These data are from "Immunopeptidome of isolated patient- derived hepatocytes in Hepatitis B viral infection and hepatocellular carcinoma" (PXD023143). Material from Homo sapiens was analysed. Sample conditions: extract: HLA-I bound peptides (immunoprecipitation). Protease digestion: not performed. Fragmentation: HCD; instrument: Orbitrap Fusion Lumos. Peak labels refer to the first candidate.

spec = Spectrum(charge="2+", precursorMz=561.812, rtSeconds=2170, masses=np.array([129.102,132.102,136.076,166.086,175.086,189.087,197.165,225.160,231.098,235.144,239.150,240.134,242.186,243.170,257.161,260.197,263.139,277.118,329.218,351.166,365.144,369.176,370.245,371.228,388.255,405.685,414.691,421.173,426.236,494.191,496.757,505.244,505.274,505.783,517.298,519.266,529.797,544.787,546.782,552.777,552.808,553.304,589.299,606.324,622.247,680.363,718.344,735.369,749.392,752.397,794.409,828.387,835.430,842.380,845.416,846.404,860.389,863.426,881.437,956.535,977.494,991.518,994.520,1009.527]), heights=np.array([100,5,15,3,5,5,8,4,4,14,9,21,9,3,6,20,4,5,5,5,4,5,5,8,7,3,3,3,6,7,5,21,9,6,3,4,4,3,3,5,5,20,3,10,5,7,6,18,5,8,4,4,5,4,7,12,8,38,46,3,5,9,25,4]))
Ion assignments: 132.102 (y1), 260.197 (y2), 388.255 (y3), 517.298 (y4), 680.363 (y5), 794.409 (y6), 881.437 (y7), 994.520 (y8), 242.186 (b2), 329.218 (b3), 606.324 (b5), 735.369 (b6), 863.426 (b7), 991.518 (b8), 243.170 (y2-NH3), 370.245 (y3-H2O), 371.228 (y3-NH3), 977.494 (y8-NH3), 225.160 (b2-NH3), 426.236 (b4-NH3), 589.299 (b5-NH3), 718.344 (b6-NH3), 845.416 (b7-H2O), 846.404 (b7-NH3), 835.430 (a7), 552.808 (parent-H2O^2), 553.304 (parent-NH3^2), 257.161 (QK internal), 365.144 (SNY internal), 421.173 (YEQ internal), 494.191 (SNYE internal), 136.076 (Imm-Y)
Likeliest peptide: KLSNYEQKI (firm)
PTMs: none | Elemental formula: C50H83N13O16 | Explained intensity: 53% | Bonds covered: 8 of 8 | Organism: Homo sapiens | Stretches of unproven order: none